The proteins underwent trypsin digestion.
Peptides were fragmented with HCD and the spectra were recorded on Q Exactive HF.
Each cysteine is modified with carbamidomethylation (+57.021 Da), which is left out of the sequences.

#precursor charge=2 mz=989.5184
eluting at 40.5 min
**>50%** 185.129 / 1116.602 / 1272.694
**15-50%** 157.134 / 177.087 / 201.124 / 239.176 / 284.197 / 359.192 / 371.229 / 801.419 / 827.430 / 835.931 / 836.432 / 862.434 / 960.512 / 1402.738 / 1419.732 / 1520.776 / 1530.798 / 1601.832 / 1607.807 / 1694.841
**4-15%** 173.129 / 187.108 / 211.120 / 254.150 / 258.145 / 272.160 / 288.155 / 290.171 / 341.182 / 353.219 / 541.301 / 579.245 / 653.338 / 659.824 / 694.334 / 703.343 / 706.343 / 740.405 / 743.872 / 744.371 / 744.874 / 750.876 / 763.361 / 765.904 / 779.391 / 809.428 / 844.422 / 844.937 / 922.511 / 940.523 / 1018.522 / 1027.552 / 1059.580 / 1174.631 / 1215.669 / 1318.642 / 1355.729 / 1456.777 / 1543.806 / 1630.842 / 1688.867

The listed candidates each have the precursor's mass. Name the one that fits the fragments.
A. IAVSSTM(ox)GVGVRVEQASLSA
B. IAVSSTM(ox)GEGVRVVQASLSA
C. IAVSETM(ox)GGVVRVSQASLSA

A
b and y ions that find a matching peak: 26 for A, 20 for B and 14 for C.

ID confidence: 0.99
Fragment matches:
157.134	a2+
173.129	internal SL-CO
177.087	y2+
185.129	b2+
187.108	internal VS
201.124	internal SL
258.145	internal AVS
272.160	y3-H2O+
284.197	b3+
288.155	internal SLS
290.171	y3+
353.219	b4-H2O+
359.192	y4-H2O+
371.229	b4+
541.301	b6-H2O+
706.343	b7+
763.361	b8+
765.904	b15++
801.419	b16++
835.931	b17-H2O++
836.432	b17-H2O++ isotope
844.422	b9-H2O+
844.937	b17++
862.434	b9+
960.512	y9+
1018.522	b11+
1059.580	y10+
1116.602	y11+
1174.631	b12+
1215.669	y12+
1272.694	y13+
1355.729	y14-CH4SO+
1402.738	b14+
1419.732	y14+
1456.777	y15-CH4SO+
1520.776	y15+
1530.798	b15+
1543.806	y16-CH4SO+
1601.832	b16+
1607.807	y16+
1630.842	y17-CH4SO+
1688.867	b17+
1694.841	y17+